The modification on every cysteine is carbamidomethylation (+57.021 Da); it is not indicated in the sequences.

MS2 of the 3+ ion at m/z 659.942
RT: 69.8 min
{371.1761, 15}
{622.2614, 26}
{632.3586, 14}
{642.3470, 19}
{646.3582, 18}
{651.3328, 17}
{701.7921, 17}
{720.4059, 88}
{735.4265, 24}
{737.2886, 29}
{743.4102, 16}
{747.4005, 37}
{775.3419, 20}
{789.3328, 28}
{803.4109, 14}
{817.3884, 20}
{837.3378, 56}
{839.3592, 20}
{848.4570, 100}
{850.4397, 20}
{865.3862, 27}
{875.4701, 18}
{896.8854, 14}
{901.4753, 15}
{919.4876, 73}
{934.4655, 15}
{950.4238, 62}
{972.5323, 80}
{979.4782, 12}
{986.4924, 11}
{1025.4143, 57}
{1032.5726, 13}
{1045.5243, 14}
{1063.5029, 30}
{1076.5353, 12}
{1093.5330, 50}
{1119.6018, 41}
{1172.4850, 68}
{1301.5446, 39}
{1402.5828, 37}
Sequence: NADGAFTEFCKDSECAR - 99%
Molecular formula: C80H120N24O31S2
Matched intensity: 25%
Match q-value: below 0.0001
From protein: SAG-related sequence SRS14A (TGRH88_004290, A0A7J6KE06)
Residues: 108-124
Species: Toxoplasma gondii
Marked peaks:
{371.1761, 15} (n/a)
{622.2614, 26} (y5)
{632.3586, 14} (n/a)
{642.3470, 19} (n/a)
{646.3582, 18} (n/a)
{651.3328, 17} (n/a)
{701.7921, 17} (y11++)
{720.4059, 88} (n/a)
{735.4265, 24} (n/a)
{737.2886, 29} (y6)
{743.4102, 16} (n/a)
{747.4005, 37} (n/a)
{775.3419, 20} (n/a)
{789.3328, 28} (n/a)
{803.4109, 14} (n/a)
{817.3884, 20} (n/a)
{837.3378, 56} (n/a)
{839.3592, 20} (y14++)
{848.4570, 100} (n/a)
{850.4397, 20} (n/a)
{865.3862, 27} (y7)
{875.4701, 18} (n/a)
{896.8854, 14} (n/a)
{901.4753, 15} (n/a)
{919.4876, 73} (n/a)
{934.4655, 15} (n/a)
{950.4238, 62} (n/a)
{972.5323, 80} (n/a)
{979.4782, 12} (n/a)
{986.4924, 11} (n/a)
{1025.4143, 57} (y8)
{1032.5726, 13} (n/a)
{1045.5243, 14} (n/a)
{1063.5029, 30} (n/a)
{1076.5353, 12} (n/a)
{1093.5330, 50} (n/a)
{1119.6018, 41} (n/a)
{1172.4850, 68} (y9)
{1301.5446, 39} (y10)
{1402.5828, 37} (y11)

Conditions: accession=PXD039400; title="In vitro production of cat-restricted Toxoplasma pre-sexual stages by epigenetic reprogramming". The study covers Homo sapiens and Toxoplasma gondii RH. Experimental condition: strain: RH AP2XII-1 mAID / AP2XI-2 mAID; material: infected human foreskin fibroblast cells; genotype: AP2XII-1 and AP2XI-2 conditional double knockdown (auxin-inducible degron); treatment: indole-3-acetic acid (AP2 depletion); time: 48 h; medium: DMEM with 10% fetal bovine serum. The peptides result from digestion with trypsin. The instrument used was Q Exactive HF.